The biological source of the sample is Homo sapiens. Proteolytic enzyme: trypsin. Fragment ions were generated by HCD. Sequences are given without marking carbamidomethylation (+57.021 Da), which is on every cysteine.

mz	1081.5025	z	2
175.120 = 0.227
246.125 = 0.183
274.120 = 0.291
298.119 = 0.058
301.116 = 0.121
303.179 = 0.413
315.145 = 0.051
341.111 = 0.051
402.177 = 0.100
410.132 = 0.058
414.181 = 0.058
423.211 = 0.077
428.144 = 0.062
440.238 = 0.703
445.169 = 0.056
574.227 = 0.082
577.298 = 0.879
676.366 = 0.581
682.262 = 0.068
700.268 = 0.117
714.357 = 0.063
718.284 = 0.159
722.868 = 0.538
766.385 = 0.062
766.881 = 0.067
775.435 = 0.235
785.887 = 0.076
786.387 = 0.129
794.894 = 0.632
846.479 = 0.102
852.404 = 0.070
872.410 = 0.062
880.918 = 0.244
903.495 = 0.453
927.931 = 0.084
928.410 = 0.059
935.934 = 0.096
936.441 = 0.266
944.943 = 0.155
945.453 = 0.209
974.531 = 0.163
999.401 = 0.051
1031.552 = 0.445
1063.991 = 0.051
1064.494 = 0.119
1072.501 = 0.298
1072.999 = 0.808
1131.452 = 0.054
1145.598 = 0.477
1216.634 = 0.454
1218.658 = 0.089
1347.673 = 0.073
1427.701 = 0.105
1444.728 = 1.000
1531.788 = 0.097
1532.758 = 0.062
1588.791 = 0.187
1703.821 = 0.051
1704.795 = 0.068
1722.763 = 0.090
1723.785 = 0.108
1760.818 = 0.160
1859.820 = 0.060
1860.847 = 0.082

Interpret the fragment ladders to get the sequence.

Since the precursor at m/z 1081.5025 has charge 2+, its neutral mass is 2160.990 Da.

Starting from water plus a proton (19.018), the y series reads from the C-terminus:
y1 175.120: +156.102 = R
y2 303.179: +128.059 = Q
y3 440.238: +137.059 = H
y4 577.298: +137.060 = H
y5 676.366: +99.068 = V
y6 775.435: +99.069 = V
y7 846.479: +71.044 = A
y8 903.495: +57.016 = G
y9 974.531: +71.036 = A
y10 1031.552: +57.021 = G
y11 1145.598: +114.046 = N
y12 1216.634: +71.036 = A
y13 1347.673: +131.039 = M
y14 1444.728: +97.055 = P
y16 1588.791: +144.063 = a mass that would fit G + S
y17 1703.821: +115.030 = D
Last y ion to MH+: 458.18 = a stretch that the mass alone does not identify

The b ions, taken from the N-terminus, build up from a proton (1.007):
b2 274.120: +273.113 = a mass that would fit C(+57.02) + L/I, or S + W
b3 402.177: +128.057 = Q
b5 574.227: +172.050 = a mass that would fit D + G
b7 718.284: +144.057 = a mass that would fit G + S
b? 1131.452: +413.168 = a stretch that the mass alone does not identify
b? 1722.763: +591.311 = a stretch that the mass alone does not identify
b? 1859.820: +137.057 = H
Between the last b ion and the whole peptide (MH+ - H2O): 284.17 = a mass that would fit Q + R

Between the cleavages of b 402.177 and y 1703.821, by the precursor mass: 57.01 = G

What the steps support is [273.113]QGD[144.057]PMANGAGAVVHHQR; they leave the rest open.

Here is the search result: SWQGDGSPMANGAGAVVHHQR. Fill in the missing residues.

The gap of 273.113 is SW, calculated 273.111.
The gap of 144.057 is GS, calculated 144.053.
Its calculated mass is 2160.987 Da, and the precursor gives 2160.990.

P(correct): 99%
Peaks accounted for: y1 175.12, a2 246.13, b2 274.12, internal-QGD 301.12, y2 303.18, internal-WQ 315.15, b3 402.18, internal-PMAN 414.18, y3-NH3 423.21, y3 440.24, b5 574.23, y4 577.30, y5 676.37, b7-H2O 700.27, y14-NH3++ 714.36, b7 718.28, y14++ 722.87, y15++ 766.39, y15++ M+1 766.88, y6 775.44, y16-H2O++ 785.89, y16-NH3++ 786.39, y16++ 794.89, y7 846.48, y17++ 852.40, y18-NH3++ 872.41, y18++ 880.92, y8 903.50, y19-NH3++ 936.44, y19++ 944.94, y9 974.53, b10-H2O 999.40, y10 1031.55, parent-H2O++ 1072.50, parent-NH3++ 1073.00, b11 1131.45, y11 1145.60, y12 1216.63, y13 1347.67, y14-NH3 1427.70, y14 1444.73, y16 1588.79, y17 1703.82, b18 1722.76, y18 1760.82, b19 1859.82